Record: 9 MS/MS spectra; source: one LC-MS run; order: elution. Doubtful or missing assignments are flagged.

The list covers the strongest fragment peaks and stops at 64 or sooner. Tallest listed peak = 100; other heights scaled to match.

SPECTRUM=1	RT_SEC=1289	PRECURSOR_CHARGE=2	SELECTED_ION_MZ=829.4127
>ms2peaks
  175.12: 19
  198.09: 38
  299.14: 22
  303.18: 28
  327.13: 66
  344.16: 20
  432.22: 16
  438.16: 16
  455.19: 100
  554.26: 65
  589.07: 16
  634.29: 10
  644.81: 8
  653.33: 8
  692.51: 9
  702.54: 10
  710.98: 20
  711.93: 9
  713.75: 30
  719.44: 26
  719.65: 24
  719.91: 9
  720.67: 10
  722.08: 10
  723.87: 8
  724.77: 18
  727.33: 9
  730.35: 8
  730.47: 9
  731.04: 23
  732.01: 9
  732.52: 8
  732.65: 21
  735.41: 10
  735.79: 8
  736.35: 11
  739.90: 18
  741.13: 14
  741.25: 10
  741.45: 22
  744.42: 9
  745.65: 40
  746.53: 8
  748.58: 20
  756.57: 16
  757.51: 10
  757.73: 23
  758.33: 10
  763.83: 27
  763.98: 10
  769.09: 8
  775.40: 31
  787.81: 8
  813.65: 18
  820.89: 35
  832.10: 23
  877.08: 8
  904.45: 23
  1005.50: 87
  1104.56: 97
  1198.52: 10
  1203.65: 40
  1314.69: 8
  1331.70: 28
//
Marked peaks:
* 175.12 = y1
* 303.18 = y2
* 432.22 = y3
* 775.40 = y6
* 904.45 = y7
* 1005.50 = y8
* 1104.56 = y9
* 1331.70 = y11
* 198.09 = b2
* 327.13 = b3
* 455.19 = b4
* 554.26 = b5
* 653.33 = b6
* 438.16 = b4-NH3
* 299.14 = a3
* 820.89 = p-NH3++
Suggested sequence: (+26.02)-NGEQVVTESQKEQR 0.85; something unlisted 0.15
Precursor error: +2.5 ppm
Matched intensity: 49%
Bonds covered: 10 of 13
Taxon: Homo sapiens

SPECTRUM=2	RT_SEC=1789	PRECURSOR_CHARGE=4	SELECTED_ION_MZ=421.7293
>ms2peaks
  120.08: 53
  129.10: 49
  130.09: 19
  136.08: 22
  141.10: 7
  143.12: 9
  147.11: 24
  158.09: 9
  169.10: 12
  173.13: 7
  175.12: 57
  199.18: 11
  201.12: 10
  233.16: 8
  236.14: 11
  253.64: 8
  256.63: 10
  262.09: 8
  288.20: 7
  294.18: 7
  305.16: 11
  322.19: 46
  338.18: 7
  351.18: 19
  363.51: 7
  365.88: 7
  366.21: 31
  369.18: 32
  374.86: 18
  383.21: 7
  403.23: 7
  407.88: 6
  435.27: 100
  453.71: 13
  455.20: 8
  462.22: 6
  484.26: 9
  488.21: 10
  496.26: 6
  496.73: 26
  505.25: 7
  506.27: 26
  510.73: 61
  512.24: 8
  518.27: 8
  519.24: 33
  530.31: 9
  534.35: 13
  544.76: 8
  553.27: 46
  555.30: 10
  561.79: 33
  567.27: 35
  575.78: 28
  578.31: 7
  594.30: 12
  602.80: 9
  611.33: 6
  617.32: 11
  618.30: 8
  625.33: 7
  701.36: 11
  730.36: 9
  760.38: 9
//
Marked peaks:
* 175.12 = y1
* 322.19 = y2
* 435.27 = y3
* 534.35 = y4
* 578.31 = y9++
* 462.22 = b7++
* 519.24 = b8++
* 575.78 = b9++
* 625.33 = b10++
* 158.09 = y1-NH3
* 305.16 = y2-NH3
* 512.24 = b4-NH3
* 256.63 = b4-NH3++
* 453.71 = b7-NH3++
* 510.73 = b8-NH3++
* 567.27 = b9-NH3++
* 120.08 = Imm-F
Suggested sequence: KREDAEH(+57.02)NLVLFR 0.60; something unlisted 0.40

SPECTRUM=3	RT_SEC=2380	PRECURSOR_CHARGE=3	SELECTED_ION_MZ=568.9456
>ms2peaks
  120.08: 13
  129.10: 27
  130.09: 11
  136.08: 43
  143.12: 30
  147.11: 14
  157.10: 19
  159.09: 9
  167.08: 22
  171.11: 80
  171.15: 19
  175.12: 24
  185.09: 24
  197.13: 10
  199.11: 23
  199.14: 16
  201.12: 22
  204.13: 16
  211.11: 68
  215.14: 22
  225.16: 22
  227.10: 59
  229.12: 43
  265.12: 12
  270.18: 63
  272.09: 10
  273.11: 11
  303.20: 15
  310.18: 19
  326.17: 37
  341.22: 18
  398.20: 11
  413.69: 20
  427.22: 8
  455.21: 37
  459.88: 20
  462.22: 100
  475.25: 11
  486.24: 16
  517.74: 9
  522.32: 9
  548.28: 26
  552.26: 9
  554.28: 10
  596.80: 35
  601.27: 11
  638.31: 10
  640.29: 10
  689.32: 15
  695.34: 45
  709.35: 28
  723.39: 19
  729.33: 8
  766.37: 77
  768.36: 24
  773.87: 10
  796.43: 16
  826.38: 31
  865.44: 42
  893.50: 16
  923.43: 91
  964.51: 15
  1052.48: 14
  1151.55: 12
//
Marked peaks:
* 175.12 = y1
* 486.24 = y4
* 601.27 = y5
* 729.33 = y6
* 826.38 = y7
* 413.69 = y7++
* 923.43 = y8
* 462.22 = y8++
* 1052.48 = y9
* 1151.55 = y10
* 689.32 = y12++
* 459.88 = y12+++
* 229.12 = b2
* 554.28 = b5
* 517.74 = y9-H2O++
* 211.11 = b2-H2O
* 310.18 = b3-H2O
* 201.12 = a2
* 326.17 = int VPE
* 427.22 = int TVPE
* 455.21 = int PEVE
* 552.26 = int PEVEP
Suggested sequence: (+26.02)-TTVPEVEPPQDSHSR 0.85; something unlisted 0.15
Precursor error: +2.0 ppm
Matched intensity: 38%
Bonds covered: 10 of 14
Taxon: Homo sapiens

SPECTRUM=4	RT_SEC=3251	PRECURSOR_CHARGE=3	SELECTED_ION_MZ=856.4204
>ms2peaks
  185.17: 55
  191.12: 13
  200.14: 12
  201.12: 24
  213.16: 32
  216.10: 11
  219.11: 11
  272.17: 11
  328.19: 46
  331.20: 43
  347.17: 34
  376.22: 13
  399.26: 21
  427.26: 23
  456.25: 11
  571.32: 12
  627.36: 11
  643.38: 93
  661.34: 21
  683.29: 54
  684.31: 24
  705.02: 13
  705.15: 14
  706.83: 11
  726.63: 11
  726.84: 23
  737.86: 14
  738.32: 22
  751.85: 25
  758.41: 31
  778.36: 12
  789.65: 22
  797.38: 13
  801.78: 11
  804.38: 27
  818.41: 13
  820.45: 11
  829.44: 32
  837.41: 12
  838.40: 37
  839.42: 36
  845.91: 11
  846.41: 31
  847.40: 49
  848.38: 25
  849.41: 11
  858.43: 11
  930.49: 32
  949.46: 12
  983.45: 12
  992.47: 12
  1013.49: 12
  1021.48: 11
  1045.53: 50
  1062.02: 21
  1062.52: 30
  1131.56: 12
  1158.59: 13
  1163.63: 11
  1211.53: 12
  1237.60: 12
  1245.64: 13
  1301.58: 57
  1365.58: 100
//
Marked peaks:
* 376.22 = y4
* 643.38 = y7
* 758.41 = y8
* 829.44 = y9
* 930.49 = y10
* 1045.53 = y11
* 1158.59 = y12
* 1245.64 = y13
* 213.16 = b2
* 328.19 = b3
* 427.26 = b4
* 200.14 = y2-H2O
* 201.12 = y2-NH3
* 751.85 = b13-H2O++
* 185.17 = a2
* 399.26 = a4
Suggested sequence: LVDVIC(+57.02)EKM(+15.99)SESLDTADPAVTGAK selected as M+2 0.90
Matched intensity: 34%
Bonds covered: 11 of 23

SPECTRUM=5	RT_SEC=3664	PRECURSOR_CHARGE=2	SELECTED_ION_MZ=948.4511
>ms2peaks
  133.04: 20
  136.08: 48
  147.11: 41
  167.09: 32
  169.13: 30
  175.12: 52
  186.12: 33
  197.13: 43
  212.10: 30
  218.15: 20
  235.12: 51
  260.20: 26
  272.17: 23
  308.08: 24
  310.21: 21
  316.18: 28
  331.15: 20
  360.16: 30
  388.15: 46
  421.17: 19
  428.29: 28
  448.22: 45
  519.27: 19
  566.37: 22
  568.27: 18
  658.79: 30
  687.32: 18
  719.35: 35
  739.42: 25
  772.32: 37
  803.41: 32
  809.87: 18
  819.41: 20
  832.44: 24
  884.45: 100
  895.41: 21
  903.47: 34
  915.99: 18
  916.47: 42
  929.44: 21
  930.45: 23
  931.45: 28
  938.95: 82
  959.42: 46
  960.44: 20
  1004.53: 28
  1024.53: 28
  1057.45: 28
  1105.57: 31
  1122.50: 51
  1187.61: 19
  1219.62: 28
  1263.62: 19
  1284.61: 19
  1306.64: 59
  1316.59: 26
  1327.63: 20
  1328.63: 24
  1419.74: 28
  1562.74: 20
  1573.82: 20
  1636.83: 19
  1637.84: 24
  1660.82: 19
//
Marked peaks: -
Suggested sequence: unidentified

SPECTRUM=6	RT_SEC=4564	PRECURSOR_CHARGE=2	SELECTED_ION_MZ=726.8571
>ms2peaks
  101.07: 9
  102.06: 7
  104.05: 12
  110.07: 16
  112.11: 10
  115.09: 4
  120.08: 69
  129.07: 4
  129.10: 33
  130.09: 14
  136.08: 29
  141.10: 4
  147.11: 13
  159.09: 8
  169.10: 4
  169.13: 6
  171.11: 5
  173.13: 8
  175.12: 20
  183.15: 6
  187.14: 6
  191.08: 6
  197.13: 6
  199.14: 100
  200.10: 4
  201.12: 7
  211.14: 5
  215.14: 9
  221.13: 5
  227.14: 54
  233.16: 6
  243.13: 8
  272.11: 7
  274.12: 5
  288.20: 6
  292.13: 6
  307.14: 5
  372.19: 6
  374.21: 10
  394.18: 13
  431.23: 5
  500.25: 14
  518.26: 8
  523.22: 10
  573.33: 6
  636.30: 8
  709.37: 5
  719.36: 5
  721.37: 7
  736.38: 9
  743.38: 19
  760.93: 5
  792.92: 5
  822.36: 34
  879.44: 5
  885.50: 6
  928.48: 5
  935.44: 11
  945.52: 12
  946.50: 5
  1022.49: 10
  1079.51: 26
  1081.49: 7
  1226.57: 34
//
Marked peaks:
* 147.11 = y1
* 307.14 = y2
* 394.18 = y3
* 523.22 = y4
* 636.30 = y5
* 822.36 = y7
* 935.44 = y8
* 1022.49 = y9
* 1079.51 = y10
* 1226.57 = y11
* 227.14 = b2
* 374.21 = b3
* 431.23 = b4
* 518.26 = b5
* 129.10 = y1-H2O
* 130.09 = y1-NH3
* 500.25 = b5-H2O
* 199.14 = a2
* 171.11 = int IG
* 173.13 = int SI-CO
* 201.12 = int SI
* 215.14 = int EI-CO
* 243.13 = int EI
* 274.12 = int FGS-H2O
* 292.13 = int FGS
* 102.06 = Imm-E
* 120.08 = Imm-F
Suggested sequence: (+26.02)-SLFGSIGEIESC(+57.02)K 0.80; something unlisted 0.20

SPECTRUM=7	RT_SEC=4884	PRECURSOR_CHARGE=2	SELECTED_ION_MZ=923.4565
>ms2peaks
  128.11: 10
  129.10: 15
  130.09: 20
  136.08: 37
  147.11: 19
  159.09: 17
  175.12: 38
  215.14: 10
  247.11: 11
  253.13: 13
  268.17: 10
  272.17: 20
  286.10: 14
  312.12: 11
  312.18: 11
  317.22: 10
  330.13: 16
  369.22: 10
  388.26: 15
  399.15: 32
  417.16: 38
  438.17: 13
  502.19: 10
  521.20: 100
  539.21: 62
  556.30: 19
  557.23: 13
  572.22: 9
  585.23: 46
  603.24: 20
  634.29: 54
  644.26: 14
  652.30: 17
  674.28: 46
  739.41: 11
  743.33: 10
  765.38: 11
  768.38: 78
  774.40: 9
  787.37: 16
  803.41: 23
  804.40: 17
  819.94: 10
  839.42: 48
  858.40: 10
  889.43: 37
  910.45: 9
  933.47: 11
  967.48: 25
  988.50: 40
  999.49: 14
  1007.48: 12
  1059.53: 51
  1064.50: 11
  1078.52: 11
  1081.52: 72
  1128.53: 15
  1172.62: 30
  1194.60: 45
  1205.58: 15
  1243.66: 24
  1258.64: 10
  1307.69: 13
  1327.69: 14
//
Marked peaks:
* 175.12 = y1
* 312.18 = y2
* 556.30 = y4
* 768.38 = y6
* 839.42 = y7
* 967.48 = y8
* 1081.52 = y9
* 1194.60 = y10
* 1307.69 = y11
* 438.17 = b3
* 539.21 = b4
* 652.30 = b5
* 765.38 = b6
* 1007.48 = b8
* 1078.52 = b9
* 1064.50 = y9-NH3
* 521.20 = b4-H2O
* 634.29 = b5-H2O
* 247.11 = a2
* 215.14 = int TL
* 136.08 = Imm-Y
Suggested sequence: Q(-17.03)YYTLLNQAPDMLHR 0.70; something unlisted 0.30

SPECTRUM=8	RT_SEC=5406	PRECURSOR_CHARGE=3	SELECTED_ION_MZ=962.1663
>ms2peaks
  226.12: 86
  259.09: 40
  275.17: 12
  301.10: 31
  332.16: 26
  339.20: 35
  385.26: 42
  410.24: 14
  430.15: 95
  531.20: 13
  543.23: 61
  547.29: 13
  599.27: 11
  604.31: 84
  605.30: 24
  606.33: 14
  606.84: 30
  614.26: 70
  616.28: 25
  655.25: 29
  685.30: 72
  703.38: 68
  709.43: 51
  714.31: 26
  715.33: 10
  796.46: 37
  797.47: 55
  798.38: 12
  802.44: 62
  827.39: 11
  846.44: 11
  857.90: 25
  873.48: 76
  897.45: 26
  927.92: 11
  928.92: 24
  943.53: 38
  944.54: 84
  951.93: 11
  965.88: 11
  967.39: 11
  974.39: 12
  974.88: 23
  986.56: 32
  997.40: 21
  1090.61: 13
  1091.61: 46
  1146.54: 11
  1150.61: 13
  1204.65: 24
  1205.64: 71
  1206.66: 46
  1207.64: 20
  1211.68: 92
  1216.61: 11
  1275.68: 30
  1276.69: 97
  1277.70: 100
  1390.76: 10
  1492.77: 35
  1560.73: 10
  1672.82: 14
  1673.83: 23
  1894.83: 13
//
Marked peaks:
* 275.17 = y3
* 547.29 = y6
* 604.31 = y7
* 703.38 = y8
* 802.44 = y9
* 873.48 = y10
* 986.56 = y11
* 1211.68 = y13
* 606.33 = y13++
* 846.44 = b8
* 1216.61 = b12
* 1672.82 = b16
* 339.20 = int LPQ
* 410.24 = int PQIA
* 606.84 = y13++ M+1
* 1673.83 = b16 M+1
Suggested sequence: LQDAFSAIGQNADLDLPQIAVVGGQSAGK selected as M+1 0.60; LQDAFSAIGQN(+0.98)ADLDLPQIAVVGGQSAGK 0.20; LQDAFSAIGQ(+0.98)NADLDLPQIAVVGGQSAGK 0.05

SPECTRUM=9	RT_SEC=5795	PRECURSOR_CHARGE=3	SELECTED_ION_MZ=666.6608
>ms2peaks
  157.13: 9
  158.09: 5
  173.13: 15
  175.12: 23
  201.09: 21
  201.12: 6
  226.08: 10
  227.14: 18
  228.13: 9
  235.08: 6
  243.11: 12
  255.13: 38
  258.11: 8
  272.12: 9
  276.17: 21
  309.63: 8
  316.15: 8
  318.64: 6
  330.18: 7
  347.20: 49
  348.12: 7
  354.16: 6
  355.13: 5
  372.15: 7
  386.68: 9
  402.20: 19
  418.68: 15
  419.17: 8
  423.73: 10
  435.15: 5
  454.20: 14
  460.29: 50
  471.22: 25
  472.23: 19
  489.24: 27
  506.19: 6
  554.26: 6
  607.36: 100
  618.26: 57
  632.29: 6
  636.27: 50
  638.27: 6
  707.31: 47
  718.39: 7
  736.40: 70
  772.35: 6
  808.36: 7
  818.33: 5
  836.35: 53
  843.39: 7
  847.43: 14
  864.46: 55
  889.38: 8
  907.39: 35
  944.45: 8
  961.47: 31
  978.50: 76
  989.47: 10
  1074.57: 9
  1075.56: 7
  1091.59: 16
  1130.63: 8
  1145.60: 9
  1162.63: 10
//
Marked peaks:
* 175.12 = y1
* 276.17 = y2
* 347.20 = y3
* 460.29 = y4
* 607.36 = y5
* 736.40 = y6
* 864.46 = y7
* 978.50 = y8
* 1091.59 = y9
* 1162.63 = y10
* 255.13 = b2
* 402.20 = b3
* 489.24 = b4
* 636.27 = b5
* 707.31 = b6
* 836.35 = b7
* 907.39 = b8
* 158.09 = y1-NH3
* 330.18 = y3-NH3
* 718.39 = y6-H2O
* 847.43 = y7-NH3
* 423.73 = y7-H2O++
* 961.47 = y8-NH3
* 1074.57 = y9-NH3
* 1145.60 = y10-NH3
* 471.22 = b4-H2O
* 618.26 = b5-H2O
* 772.35 = b7-CH4SO
* 818.33 = b7-H2O
* 843.39 = b8-CH4SO
* 889.38 = b8-H2O
* 227.14 = a2
* 808.36 = a7
* 201.09 = int AE
* 228.13 = int LN
* 235.08 = int SM(+15.99)
* 243.11 = int NQ
* 258.11 = int QE
* 272.12 = int AEA
* 348.12 = int M(+15.99)AE
* 372.15 = int NQE
* 435.15 = int SM(+15.99)AE
Suggested sequence: (+26.02)-LDFSM(+15.99)AEALNQEFLATR 0.85; something unlisted 0.15
Precursor error: +2.1 ppm
Matched intensity: 84%
Bonds covered: 15 of 16

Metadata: The study covers Homo sapiens and Mus musculus. The study maps the composition of the excitatory synapse by proteomics of postsynaptic density (PSD) preparations from human iPSC-derived induced neurons and third-trimester fetal human cortex. It also maps the interactors of the neurodevelopmental disorder proteins CUL3 and DDX3X by immunoprecipitation from adult mouse cortex, with IgG as control. The proteins had been digested by trypsin. Tandem mass spectra were obtained on Q Exactive by means of HCD fragmentation.